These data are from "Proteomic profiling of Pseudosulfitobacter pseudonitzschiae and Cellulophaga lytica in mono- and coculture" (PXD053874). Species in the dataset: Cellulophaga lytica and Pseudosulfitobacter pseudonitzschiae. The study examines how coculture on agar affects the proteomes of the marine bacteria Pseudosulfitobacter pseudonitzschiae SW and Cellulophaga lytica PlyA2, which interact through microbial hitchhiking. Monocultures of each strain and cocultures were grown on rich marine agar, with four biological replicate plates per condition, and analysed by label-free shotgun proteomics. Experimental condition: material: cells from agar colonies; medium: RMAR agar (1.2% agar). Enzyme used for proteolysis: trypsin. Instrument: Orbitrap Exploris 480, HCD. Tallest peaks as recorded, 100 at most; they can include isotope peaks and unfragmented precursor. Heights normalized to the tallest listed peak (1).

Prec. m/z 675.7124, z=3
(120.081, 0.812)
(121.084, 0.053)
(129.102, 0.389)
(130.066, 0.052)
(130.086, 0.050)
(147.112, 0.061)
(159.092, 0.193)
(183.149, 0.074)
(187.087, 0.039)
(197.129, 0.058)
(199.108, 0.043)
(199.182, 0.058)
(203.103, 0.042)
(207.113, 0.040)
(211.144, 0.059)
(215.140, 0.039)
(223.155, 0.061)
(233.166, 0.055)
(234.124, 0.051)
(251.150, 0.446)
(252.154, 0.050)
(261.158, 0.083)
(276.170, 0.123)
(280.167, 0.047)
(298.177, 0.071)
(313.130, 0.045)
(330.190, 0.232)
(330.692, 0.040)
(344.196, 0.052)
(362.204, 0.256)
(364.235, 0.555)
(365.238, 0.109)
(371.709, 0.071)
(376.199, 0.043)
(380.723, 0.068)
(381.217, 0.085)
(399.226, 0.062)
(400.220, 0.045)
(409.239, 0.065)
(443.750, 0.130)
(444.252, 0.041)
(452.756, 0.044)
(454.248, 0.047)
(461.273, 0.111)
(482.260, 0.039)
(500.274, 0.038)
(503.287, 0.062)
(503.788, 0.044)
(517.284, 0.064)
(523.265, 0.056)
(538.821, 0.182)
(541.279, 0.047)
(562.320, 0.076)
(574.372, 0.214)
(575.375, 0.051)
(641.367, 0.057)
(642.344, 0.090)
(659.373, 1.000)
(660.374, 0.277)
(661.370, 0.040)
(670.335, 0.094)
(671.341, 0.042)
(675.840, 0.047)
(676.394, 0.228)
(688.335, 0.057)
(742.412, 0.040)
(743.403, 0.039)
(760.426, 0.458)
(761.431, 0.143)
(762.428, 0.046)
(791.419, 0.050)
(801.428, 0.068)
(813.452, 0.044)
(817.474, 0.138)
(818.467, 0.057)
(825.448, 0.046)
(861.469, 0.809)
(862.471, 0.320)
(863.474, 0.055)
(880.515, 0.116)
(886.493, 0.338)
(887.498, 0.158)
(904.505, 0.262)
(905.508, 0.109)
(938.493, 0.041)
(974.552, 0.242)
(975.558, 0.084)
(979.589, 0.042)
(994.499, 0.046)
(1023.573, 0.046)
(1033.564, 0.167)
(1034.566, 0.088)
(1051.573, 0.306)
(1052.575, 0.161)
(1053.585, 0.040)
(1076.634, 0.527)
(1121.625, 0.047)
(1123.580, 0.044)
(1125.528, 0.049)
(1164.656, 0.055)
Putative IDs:
#1 LHIPIWGSFITTPTVTNK (99%)
Formula: C96H149N23O25 | Precursor mass error: +2.9 ppm | Matched intensity: 79% | Backbone bonds with an ion: 14 of 17 | Protein match: Beta-galactosidase (Celly_0405, F0RIB4) | Neutral mass: 2024.115 Da | Residues the ladder does not order: L1-H2, P4-I5, W6-G7
Interpreted peaks: 147.112 y1 +K, 261.158 y2 +N, 362.204 y3 +T, 461.273 y4 +V, 562.320 y5 +T, 659.373 y6 +P, 330.190 y6²⁺, 760.426 y7 +T, 861.469 y8 +T, 974.552 y9 +I, 1121.625 y10 +F, 251.150 b2 +LH, 364.235 b3 +I, 574.372 b5 +PI, 817.474 b7 +WG, 409.239 b7²⁺, 904.505 b8 +S, 452.756 b8²⁺, 1051.573 b9 +F, 1164.656 b10 +I, 129.102 y1-H2O, 130.086 y1-NH3, 344.196 y3-H2O, 641.367 y6-H2O, 642.344 y6-NH3, 742.412 y7-H2O, 371.709 y7-H2O²⁺, 886.493 b8-H2O, 443.750 b8-H2O²⁺, 1033.564 b9-H2O, 517.284 b9-H2O²⁺, 223.155 a2, 1023.573 a9, 183.149 IP-CO internal, 197.129 IT-H2O internal, 199.108 TP internal, 203.103 TT internal, 211.144 IP internal, 215.140 IT internal, 280.167 PTV-H2O internal, 298.177 PTV internal, 399.226 TPTV internal, 454.248 PIWG internal, 541.279 PIWGS internal, 120.081 Imm-F, 159.092 Imm-W, 121.084 Imm-F+i, 252.154 b2+i, 330.692 y6²⁺+i, 365.238 b3+i, 444.252 b8-H2O²⁺+i, 575.375 b5+i, 660.374 y6+i, 761.431 y7+i, 762.428 y7+2i, 862.471 y8+i, 863.474 y8+2i, 887.498 b8-H2O+i, 905.508 b8+i, 975.558 y9+i, 1034.566 b9-H2O+i, 1052.575 b9+i, 1053.585 b9+2i